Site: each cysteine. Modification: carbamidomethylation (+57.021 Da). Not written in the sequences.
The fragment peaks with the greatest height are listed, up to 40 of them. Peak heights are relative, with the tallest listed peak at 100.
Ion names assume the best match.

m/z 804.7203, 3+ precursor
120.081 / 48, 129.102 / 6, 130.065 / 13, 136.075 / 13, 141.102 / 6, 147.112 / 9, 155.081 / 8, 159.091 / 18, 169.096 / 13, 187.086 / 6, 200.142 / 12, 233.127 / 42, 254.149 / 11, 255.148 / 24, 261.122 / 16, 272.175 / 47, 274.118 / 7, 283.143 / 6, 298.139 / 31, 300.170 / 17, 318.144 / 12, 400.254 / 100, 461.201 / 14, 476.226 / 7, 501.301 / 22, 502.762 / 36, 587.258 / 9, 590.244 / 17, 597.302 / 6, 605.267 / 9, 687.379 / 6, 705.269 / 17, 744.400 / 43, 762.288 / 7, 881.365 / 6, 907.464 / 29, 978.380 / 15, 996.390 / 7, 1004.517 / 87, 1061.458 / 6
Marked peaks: 147.112 y1, 400.254 y4, 501.301 y5, 687.379 y6, 744.400 y7, 907.464 y8, 1004.517 y9, 502.762 y9 2+, 300.170 b2, 597.302 b5, 1061.458 b9, 129.102 y1-H2O, 272.175 a2, 141.102 internal PA-CO, 155.081 internal PG, 169.096 internal PA, 233.127 internal PY-CO, 254.149 internal PGV, 261.122 internal PY, 298.139 internal PAE, 318.144 internal PYG, 461.201 internal PAEY, 590.244 internal PAEYE, 605.267 internal PYGWT, 705.269 internal PAEYED, 120.081 immonium F, 136.075 immonium Y, 159.091 immonium W
Possible peptides:
- WLPAEYEDGFSLPYGWTPGVK, very strong, 99%
Modified residues: none | Calculated mass: 2411.1474 Da | Mass error: -3.4 ppm | Matched intensity: 85% | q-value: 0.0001 | Protein: Myeloperoxidase (MPO, P05164) | Taxon: Homo sapiens | Observed mass: 2411.139 Da | Residues the ladder does not order: W1-L2, P3-E5, Y6-G9, F10-L12, P18-V20

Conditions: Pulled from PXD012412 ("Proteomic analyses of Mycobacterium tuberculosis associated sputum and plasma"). Species in the dataset: Mycobacterium tuberculosis and Homo sapiens. Proteomic survey of sputum and blood plasma from people with active tuberculosis, latent tuberculosis and healthy individuals, aiming to find biomarkers that distinguish infection outcomes. Sample details: extract: FASP tryptic digest. Protease for the digest: trypsin. Fragment spectra were generated by HCD and measured on Q Exactive.